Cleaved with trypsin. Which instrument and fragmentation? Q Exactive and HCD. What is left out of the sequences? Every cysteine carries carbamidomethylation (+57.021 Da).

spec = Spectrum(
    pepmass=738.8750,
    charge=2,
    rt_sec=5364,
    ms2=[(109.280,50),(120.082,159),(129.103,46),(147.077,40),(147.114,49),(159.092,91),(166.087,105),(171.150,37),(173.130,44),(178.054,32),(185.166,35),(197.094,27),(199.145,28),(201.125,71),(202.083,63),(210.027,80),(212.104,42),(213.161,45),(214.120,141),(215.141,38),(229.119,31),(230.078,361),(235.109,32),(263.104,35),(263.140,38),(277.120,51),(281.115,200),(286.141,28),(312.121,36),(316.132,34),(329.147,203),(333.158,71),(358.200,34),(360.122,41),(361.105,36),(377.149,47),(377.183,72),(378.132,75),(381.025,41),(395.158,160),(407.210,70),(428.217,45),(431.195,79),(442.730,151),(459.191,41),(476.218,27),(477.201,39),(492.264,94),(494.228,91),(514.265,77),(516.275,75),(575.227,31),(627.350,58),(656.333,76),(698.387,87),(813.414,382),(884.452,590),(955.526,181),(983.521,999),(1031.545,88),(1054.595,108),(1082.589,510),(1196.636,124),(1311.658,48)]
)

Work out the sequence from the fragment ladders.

The 2+ precursor ion, m/z 738.8750, has neutral mass 1475.735 Da.

y-ion series, C-terminus onward, starting at 19.018 (water plus a proton):
y1 166.087: +147.069 = F
y2 281.115: +115.028 = D
y3 395.158: +114.043 = N
y4 494.228: +99.070 = V
From the final y ion to the whole peptide (MH+): 982.51 = unidentified residues

From the N-terminus, the b series, with one proton (1.007) as its origin:
b 514.265: +513.258 = unidentified residues
b 627.350: +113.085 = L/I
b 698.387: +71.037 = A
b 813.414: +115.027 = D
b 884.452: +71.038 = A
b 983.521: +99.069 = V
b 1082.589: +99.068 = V
b 1196.636: +114.047 = N
b 1311.658: +115.022 = D
MH+ less water exceeds the last b ion by 147.07, corresponding to F

The steps fix (513.258 Da)LADAVVNDF, where a mass stands for residues that they leave open. Any L could be I.

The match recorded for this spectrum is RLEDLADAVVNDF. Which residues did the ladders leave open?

RLED weighs 513.255, for the gap of 513.258.
Whole peptide: calculated 1475.726 Da, measured 1475.735.

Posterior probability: 0.99
Explained peaks: 166.087 y1, 281.115 y2, 395.158 y3, 494.228 y4, 514.265 b4, 627.350 b5, 698.387 b6, 813.414 b7, 407.210 b7 2+, 884.452 b8, 442.730 b8 2+, 983.521 b9, 492.264 b9 2+, 1082.589 b10, 1196.636 b11, 1311.658 b12, 656.333 b12 2+, 263.104 y2-H2O, 377.149 y3-H2O, 378.132 y3-NH3, 476.218 y4-H2O, 477.201 y4-NH3, 955.526 a9, 1054.595 a10, 171.150 int(VV-CO), 199.145 int(VV), 201.125 int(DL-CO), 202.083 int(ND-CO), 214.120 int(VN), 229.119 int(DL), 230.078 int(ND), 286.141 int(DAV), 329.147 int(VND), 428.217 int(VVND), 120.082 Imm-F